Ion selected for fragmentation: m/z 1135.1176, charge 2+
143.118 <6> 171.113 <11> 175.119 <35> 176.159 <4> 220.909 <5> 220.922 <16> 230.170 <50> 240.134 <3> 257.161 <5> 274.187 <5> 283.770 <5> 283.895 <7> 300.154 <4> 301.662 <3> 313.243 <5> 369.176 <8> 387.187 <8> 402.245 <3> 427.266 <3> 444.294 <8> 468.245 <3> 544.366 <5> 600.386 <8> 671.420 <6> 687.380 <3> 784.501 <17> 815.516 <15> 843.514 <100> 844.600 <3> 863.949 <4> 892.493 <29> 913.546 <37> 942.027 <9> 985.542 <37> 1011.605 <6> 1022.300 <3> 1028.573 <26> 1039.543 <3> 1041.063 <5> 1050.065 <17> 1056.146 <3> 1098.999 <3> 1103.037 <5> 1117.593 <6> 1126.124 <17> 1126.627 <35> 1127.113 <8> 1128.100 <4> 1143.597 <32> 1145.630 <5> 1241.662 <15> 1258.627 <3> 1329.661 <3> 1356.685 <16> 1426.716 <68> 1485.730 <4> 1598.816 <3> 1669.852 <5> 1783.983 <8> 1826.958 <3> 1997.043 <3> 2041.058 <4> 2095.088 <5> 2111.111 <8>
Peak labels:
mz,ion
175.119,y1 +R
274.187,y2 +V
444.294,y4 +GI
600.386,y6 +GV
671.420,y7 +A
784.501,y8 +L
913.546,y9 +E
1028.573,y10 +D
1143.597,y11 +D
1258.627,y12 +D
1329.661,y13 +A
1426.716,y14 +P
1783.983,y15 +K(+229.16)
892.493,y15++
942.027,y16++ +V
985.542,y17++ +S
1050.065,y18++ +E
171.113,b2 +AV
300.154,b3 +E
387.187,b4 +S
843.514,b6 +VK(+229.16)
1011.605,b8 +PA
1126.627,b9 +D
1241.662,b10 +D
1356.685,b11 +D
1485.730,b12 +E
1598.816,b13 +L
1669.852,b14 +A
863.949,b15++ +G
2095.088,b19
257.161,y2-NH3
427.266,y4-NH3
1041.063,y18-H2O++
369.176,b4-H2O
468.245,b5-H2O
1039.543,b19-NH3++
143.118,a2
815.516,a6
1126.124,prec-H2O++
544.366,SVK(+229.16) internal
230.170,tag ion
Possible identities:
1) AVESVK(+229.16)PADDDELAGVGIVR, 99%
Monoisotopic mass: 2268.2164 Da
Mass error: +1.9 ppm
Share of listed intensity explained: 86%
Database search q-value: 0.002
Organism: Oceanidesulfovibrio marinus

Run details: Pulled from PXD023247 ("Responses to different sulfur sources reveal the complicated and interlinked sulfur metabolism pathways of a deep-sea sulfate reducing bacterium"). Derived from Oceanidesulfovibrio marinus. Sample details: run type: fraction series; strain: CS1; material: cells. Proteins were subjected to digestion with trypsin. MS/MS on Q Exactive Plus, fragmentation by HCD.